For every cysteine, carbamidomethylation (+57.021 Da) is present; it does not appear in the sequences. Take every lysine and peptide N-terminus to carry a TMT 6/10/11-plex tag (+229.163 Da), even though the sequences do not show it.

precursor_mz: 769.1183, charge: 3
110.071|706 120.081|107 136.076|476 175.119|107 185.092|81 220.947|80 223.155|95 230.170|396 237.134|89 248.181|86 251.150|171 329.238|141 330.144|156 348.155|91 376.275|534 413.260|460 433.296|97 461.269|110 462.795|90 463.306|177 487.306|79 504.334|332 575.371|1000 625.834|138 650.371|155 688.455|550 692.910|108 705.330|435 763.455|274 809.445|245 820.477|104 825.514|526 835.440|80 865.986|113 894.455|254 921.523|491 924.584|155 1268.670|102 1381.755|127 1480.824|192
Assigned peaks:
- 376.275: y(1) +K
- 504.334: y(2) +Q
- 575.371: y(3) +A
- 688.455: y(4) +L
- 825.514: y(5) +H
- 413.260: y(5)++
- 924.584: y(6) +V
- 462.795: y(6)++
- 692.910: y(10)++
- 329.238: b(1) +V
- 487.306: b(3) +TG
- 650.371: b(4) +Y
- 763.455: b(5) +I
- 820.477: b(6) +G
- 921.523: b(7) +T
- 1268.670: b(10) +PSY
- 1381.755: b(11) +L
- 1480.824: b(12) +V
- 809.445: b(13)++ +H
- 865.986: b(14)++ +L
- 185.092: PS internal
- 223.155: HL-CO internal
- 237.134: VH internal
- 251.150: HL internal
- 330.144: PSY-H2O internal
- 348.155: PSY internal
- 110.071: imm(H)
- 136.076: imm(Y)
- 230.170: whole tag
Leading candidate: VTGYIGTPSYLVHLAQK
P(correct): 99%
Other possibilities: none found
Modifications: only the fixed ones
Precursor mass error: +3.6 ppm
Taxon: Oceanidesulfovibrio marinus
Order not shown by the fragments: T2-G3, P8-Y10

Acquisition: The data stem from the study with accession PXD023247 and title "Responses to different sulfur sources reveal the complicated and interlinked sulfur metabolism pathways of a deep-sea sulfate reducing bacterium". The sample was obtained from Oceanidesulfovibrio marinus. The sample: run type: fraction series; strain: CS1; material: cells. Proteolysis was carried out with trypsin. Tandem mass spectra were obtained on Q Exactive Plus by means of HCD fragmentation.